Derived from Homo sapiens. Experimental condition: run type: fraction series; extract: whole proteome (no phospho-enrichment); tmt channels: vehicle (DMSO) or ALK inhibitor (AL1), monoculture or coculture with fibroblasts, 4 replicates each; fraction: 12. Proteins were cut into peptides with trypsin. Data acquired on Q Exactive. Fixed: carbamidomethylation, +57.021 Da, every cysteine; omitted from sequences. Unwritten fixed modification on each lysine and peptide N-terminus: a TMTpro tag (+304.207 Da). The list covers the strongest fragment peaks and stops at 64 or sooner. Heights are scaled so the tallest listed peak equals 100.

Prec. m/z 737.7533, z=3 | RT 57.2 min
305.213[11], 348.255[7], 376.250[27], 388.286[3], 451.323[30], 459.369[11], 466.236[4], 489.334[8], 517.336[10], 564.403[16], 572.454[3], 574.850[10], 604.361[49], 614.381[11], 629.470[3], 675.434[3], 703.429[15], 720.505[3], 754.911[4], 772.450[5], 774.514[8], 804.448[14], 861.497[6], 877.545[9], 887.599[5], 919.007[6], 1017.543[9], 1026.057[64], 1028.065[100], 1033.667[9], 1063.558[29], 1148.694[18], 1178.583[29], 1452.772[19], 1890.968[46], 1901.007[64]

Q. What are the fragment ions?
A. 451.32 y1 +K; 564.40 y2 +L; 720.51 y3 +R; 1033.67 y6 +EIA; 517.34 y6²⁺; 1148.69 y7 +D; 574.85 y7²⁺; 754.91 y11²⁺; 804.45 y12²⁺ +V; 376.25 b1 +A; 489.33 b2 +L; 604.36 b3 +D; 703.43 b4 +V; 861.50 b6 +SA; 1063.56 b8 +SD; 1178.58 b9 +D; 774.51 y4-NH3; 887.60 y5-NH3; 772.45 b5-H2O; 348.26 a1; 675.43 a4; 305.21 tag ion

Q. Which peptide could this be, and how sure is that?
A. ALDVSASDDEIARLK (0.99)

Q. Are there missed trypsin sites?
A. Yes; the enzyme missed 1, after R13.